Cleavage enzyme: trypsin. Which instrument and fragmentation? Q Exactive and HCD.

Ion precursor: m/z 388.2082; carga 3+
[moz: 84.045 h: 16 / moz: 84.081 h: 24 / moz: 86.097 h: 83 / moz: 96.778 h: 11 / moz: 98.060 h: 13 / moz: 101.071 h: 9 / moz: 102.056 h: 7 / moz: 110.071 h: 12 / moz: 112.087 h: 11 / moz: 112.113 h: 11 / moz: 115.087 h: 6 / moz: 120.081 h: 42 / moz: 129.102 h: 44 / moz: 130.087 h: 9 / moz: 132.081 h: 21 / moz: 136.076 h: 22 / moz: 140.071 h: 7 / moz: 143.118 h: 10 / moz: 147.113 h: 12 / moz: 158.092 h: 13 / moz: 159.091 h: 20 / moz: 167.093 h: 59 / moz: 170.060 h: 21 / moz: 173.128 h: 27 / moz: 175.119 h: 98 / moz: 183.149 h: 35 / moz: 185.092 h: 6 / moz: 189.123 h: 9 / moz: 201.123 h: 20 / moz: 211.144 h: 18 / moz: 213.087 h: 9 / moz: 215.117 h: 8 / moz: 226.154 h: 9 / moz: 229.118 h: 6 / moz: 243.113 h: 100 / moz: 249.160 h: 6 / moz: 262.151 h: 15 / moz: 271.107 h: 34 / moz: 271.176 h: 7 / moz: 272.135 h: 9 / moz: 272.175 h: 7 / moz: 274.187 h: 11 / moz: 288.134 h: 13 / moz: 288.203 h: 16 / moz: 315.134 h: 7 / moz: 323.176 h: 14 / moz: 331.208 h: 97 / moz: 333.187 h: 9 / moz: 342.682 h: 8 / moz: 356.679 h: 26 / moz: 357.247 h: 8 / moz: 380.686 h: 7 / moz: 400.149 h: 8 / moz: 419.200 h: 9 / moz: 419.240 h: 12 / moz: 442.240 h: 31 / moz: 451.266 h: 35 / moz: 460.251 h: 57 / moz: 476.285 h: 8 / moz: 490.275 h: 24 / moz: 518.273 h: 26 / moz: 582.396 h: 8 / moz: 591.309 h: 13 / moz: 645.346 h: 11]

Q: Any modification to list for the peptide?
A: Reportable modification: yes; carbamidomethylation on H5.

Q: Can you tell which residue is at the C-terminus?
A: Arginine, i.e. R.

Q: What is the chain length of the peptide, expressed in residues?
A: Length: 8 residues.

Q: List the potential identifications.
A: RDFVH[Carbamidomethyl]YLR
How sure: good, 90%

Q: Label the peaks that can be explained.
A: 175.119 (y1); 288.203 (y2); 451.266 (y3); 645.346 (y4); 323.176 (y4^2+); 272.135 (b2); 419.200 (b3); 518.273 (b4); 356.679 (b5^2+); 158.092 (y1-17); 271.176 (y2-17); 490.275 (a4); 86.097 (immonium L/I); 110.071 (immonium H); 112.087 (immonium R-17); 120.081 (immonium F); 136.076 (immonium Y)

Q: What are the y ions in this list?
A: y1, y2, y3 and y4.

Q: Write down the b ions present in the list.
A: b2, b3, b4 and b5.